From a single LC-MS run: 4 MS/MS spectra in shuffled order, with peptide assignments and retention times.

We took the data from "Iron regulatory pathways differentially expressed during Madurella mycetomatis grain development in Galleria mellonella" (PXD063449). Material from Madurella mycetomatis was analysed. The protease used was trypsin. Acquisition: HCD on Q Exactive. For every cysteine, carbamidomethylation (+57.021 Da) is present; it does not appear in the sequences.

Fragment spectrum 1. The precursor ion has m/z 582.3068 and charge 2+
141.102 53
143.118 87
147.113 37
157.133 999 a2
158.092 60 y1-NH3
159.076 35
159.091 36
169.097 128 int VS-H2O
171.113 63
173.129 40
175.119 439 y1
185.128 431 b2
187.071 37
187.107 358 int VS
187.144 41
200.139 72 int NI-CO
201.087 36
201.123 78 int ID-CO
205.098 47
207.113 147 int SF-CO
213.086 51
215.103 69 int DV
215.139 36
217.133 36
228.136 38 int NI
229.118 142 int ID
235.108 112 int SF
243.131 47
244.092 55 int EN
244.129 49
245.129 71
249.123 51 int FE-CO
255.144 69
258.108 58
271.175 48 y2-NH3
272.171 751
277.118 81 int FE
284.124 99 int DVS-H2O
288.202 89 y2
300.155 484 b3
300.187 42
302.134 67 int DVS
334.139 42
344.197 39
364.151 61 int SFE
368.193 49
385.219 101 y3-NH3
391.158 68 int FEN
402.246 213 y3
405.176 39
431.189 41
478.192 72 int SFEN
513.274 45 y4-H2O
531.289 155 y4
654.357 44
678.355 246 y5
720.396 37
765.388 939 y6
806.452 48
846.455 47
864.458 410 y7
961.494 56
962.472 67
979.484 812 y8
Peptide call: AIDVSFENIR (0.99)
RT: 47.8 min

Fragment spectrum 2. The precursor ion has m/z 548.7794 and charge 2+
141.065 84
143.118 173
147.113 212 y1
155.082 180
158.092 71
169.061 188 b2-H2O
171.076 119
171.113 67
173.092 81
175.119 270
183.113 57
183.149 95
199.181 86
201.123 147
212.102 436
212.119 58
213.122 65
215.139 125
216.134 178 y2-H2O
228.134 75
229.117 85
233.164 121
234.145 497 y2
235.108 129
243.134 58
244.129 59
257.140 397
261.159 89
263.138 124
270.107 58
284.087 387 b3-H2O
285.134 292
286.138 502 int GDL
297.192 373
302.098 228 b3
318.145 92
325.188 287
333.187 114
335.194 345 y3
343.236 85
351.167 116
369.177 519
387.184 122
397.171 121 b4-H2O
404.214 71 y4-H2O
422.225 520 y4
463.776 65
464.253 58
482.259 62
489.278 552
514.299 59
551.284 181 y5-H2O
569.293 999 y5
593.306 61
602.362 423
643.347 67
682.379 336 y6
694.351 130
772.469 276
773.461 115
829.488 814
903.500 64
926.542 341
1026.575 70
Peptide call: EGDLIFSTSK (0.99)
RT: 38.6 min

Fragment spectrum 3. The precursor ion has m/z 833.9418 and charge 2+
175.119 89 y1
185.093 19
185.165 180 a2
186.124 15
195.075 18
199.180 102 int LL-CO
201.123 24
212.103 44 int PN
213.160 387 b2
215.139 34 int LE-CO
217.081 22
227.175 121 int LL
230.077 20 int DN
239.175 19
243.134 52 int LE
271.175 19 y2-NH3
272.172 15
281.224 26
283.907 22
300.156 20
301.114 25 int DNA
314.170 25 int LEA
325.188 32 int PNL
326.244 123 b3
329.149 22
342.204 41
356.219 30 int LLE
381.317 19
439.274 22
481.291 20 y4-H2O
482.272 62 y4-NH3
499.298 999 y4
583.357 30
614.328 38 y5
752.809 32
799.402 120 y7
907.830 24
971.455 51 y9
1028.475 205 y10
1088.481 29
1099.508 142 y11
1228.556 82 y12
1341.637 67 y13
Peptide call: VLLLEAGGDNADPNLR (0.99)
RT: 51.6 min

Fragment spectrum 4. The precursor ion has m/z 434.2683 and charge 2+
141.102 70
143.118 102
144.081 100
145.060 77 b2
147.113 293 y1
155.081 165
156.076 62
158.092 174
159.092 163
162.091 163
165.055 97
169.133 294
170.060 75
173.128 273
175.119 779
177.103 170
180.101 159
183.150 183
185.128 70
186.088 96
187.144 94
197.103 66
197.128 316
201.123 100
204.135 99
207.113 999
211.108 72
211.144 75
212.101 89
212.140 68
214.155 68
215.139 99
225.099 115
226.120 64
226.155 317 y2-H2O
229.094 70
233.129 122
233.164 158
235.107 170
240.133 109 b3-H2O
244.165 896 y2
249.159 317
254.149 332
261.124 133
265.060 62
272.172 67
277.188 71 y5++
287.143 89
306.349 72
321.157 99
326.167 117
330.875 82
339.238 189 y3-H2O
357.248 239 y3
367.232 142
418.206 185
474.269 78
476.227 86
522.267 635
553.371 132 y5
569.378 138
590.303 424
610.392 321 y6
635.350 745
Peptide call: GSLGPVLPK (0.99)
RT: 30.9 min